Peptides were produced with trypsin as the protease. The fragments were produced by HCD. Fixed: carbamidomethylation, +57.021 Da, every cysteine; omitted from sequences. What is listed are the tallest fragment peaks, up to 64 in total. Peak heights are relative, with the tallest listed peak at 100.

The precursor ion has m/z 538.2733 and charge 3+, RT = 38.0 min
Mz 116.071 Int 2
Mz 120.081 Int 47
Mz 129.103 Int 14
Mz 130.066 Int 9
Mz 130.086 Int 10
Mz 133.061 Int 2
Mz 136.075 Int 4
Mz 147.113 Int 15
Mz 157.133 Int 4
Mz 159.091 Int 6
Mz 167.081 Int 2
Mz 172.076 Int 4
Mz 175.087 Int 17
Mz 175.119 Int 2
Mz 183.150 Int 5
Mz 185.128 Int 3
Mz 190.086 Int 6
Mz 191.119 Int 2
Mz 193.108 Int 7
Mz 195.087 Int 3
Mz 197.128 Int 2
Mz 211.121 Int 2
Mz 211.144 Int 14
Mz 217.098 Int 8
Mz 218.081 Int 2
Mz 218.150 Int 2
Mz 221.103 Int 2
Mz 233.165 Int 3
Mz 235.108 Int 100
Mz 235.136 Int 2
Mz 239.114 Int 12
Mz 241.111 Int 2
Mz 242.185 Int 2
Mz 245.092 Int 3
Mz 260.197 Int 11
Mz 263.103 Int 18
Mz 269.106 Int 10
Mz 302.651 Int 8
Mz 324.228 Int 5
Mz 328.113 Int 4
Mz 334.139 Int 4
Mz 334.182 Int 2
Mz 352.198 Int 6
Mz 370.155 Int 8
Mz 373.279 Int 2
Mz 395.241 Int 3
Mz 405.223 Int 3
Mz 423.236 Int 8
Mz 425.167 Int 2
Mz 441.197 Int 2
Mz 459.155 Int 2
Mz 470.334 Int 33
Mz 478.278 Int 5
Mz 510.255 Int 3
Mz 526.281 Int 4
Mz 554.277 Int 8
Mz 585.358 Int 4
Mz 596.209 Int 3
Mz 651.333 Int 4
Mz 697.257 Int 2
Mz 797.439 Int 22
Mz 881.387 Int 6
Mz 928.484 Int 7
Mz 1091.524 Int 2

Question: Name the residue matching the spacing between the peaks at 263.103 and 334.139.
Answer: Measured gap 71.036 versus residue mass 71.037: a match to alanine (A).

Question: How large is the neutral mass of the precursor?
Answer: 1611.798 Da [(m/z − 1.00728) × 3].

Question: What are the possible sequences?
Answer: DFALTHMPDDPLIK
Match probability: 99%
Alternative assignments: n/a

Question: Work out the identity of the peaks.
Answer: 120.081 (Imm-F); 129.103 (y1-H2O); 130.086 (y1-NH3); 147.113 (y1); 157.133 (internal AL-CO); 183.150 (internal PL-CO); 185.128 (internal AL); 211.121 (internal TH-CO); 211.144 (internal PL); 221.103 (internal TH-H2O); 235.108 (a2); 239.114 (internal TH); 241.111 (internal HM-CO); 242.185 (y2-H2O); 245.092 (b2-H2O); 260.197 (y2); 263.103 (b2); 269.106 (internal HM); 324.228 (internal PLI); 328.113 (internal PDD); 334.139 (b3); 352.198 (internal LTH); 370.155 (internal THM); 373.279 (y3); 423.236 (internal ALTH); 425.167 (internal PDDP); 441.197 (internal DDPL); 459.155 (internal MPDD); 470.334 (y4); 585.358 (y5); 651.333 (internal PDDPLI); 797.439 (y7); 928.484 (y8)

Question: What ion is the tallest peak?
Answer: The ion at m/z 235.108 is a2, corresponding to the first 2 residues (DF), charge 1+, minus CO.